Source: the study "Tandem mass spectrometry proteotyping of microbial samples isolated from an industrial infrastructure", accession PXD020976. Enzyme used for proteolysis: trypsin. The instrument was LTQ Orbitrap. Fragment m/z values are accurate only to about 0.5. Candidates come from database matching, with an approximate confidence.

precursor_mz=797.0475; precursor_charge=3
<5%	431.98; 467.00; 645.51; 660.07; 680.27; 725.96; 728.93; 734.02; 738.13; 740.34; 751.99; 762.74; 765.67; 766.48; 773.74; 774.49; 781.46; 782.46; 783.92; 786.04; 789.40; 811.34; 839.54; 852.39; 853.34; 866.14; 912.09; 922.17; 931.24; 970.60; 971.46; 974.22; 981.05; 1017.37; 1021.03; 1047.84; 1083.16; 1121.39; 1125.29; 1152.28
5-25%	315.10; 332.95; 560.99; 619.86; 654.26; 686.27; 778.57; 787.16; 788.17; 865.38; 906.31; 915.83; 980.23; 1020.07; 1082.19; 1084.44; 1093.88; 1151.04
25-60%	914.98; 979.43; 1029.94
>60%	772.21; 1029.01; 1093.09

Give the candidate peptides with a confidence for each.
ANAVQEVVEAARGGDDFVEVQEG, 0.99

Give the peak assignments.
332.95 y3, 431.98 y4, 467.00 b5-NH3, 560.99 y5, 619.86 b12++, 654.26 y12++, 660.07 y6, 811.34 b8, 865.38 b17++, 914.98 b18++, 979.43 b19++, 1017.37 y19++, 1029.01 b20++, 1082.19 b11, 1083.16 b11 iso1, 1093.09 b21++, 1151.04 y11 or y22-NH3++

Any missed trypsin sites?
The missed-cleavage count is 1, with no cut after R12.

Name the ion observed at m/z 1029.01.
The m/z 1029.01 peak is b20++, meaning the first 20 residues (ANAVQEVVEAARGGDDFVEV), charge 2+.